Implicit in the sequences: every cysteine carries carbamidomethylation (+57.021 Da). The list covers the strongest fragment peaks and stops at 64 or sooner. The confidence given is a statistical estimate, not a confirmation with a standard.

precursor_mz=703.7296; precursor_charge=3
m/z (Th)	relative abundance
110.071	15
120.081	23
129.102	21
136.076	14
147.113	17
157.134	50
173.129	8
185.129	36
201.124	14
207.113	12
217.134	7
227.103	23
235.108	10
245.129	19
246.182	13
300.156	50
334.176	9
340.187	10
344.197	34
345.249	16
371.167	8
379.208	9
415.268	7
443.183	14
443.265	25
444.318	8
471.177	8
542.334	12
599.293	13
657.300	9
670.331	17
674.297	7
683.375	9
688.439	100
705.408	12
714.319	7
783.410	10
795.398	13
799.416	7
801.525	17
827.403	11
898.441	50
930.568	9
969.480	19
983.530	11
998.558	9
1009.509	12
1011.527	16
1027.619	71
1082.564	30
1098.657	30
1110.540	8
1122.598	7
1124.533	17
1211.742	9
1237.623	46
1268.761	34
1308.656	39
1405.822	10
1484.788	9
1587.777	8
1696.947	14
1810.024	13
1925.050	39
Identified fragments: 147.113 y1 +K; 246.182 y2 +V; 345.249 y3 +V; 173.129 y3(2+); 444.318 y4 +V; 688.439 y6 +PF; 801.525 y7 +I; 930.568 y8 +E; 1027.619 y9 +P; 1098.657 y10 +A; 1211.742 y11 +L; 1268.761 y12 +G; 1405.822 y13 +H; 1696.947 y16 +GYA; 1810.024 y17 +L; 1925.050 y18 +D; 998.558 y19(2+) +A; 185.129 b2 +LA; 300.156 b3 +D; 898.441 b9; 1011.527 b10 +L; 1082.564 b11 +A; 1308.656 b13 +PE; 129.102 y1-H2O; 157.134 a2; 983.530 a10; 207.113 internal-YA-CO; 217.134 internal-PF-CO; 227.103 internal-PE; 235.108 internal-YA; 245.129 internal-PF; 334.176 internal-LGY; 340.187 internal-PEI; 344.197 internal-PFV; 379.208 internal-AHGL; 443.265 internal-PFVV; 542.334 internal-PFVVV; 683.375 internal-PEIPFV; 110.071 imm H; 120.081 imm F; 136.076 imm Y
Peptide: LADLGYAHGLAPEIPFVVVK
Reliability: confident
Lower-ranked matches: none
Elemental formula: C101H157N23O26; Precursor mass error: -0.0 ppm; Explained intensity: 77%; Bonds covered: 16 of 19; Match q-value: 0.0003; Precursor neutral mass: 2108.167 Da; Residues whose order the peaks leave open: G5-A7, P15-F16

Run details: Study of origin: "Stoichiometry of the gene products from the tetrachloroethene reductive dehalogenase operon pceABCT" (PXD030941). The protease here was trypsin. Mass spectrometer used: Orbitrap Exploris 480.